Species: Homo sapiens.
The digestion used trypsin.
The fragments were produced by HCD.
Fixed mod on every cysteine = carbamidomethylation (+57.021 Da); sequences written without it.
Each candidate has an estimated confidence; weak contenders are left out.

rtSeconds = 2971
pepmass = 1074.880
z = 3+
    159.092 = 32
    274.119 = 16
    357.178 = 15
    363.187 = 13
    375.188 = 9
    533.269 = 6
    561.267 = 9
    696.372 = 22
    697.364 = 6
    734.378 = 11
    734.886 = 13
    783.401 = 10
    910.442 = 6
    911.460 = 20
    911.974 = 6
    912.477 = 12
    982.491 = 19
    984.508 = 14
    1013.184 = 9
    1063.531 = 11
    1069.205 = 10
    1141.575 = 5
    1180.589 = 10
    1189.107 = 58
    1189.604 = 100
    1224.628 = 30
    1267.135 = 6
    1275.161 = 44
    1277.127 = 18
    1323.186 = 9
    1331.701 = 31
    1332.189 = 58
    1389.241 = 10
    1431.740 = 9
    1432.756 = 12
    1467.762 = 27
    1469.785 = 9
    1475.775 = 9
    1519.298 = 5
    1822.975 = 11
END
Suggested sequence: WSSSLLTAPSFHSPEKPGAFLAQSPHVSEK
Confidence: 90%
Modifications: none; Chemical formula: C147H220N38O44; Intensity explained: 72%; Protein: Protein FAM90A1 (FAM90A1, Q86YD7); Protein positions: 404-433; Precursor neutral mass: 3221.618 Da; Order taken from the database: W1-S2, S4-L5, P9-K16, P17-L21, P25-V27, S28-K30
Assignments: Imm-W = 159.092, b2 = 274.119, internal TAPS = 357.178, y3 = 363.187, internal SSSL = 375.188, a5 = 533.269, b5 = 561.267, y6 = 696.372, y14++ = 734.378, y14++ 13C = 734.886, y7 = 783.401, y8 = 911.460, y9 = 982.491, p-NH3+++ = 1069.205, y22-NH3++ = 1180.589, y22++ = 1189.107, y22++ 13C = 1189.604, y23++ = 1224.628, y24++ = 1275.161, y25-NH3++ = 1323.186, y25++ = 1331.701, y27++ = 1431.740, y14 = 1467.762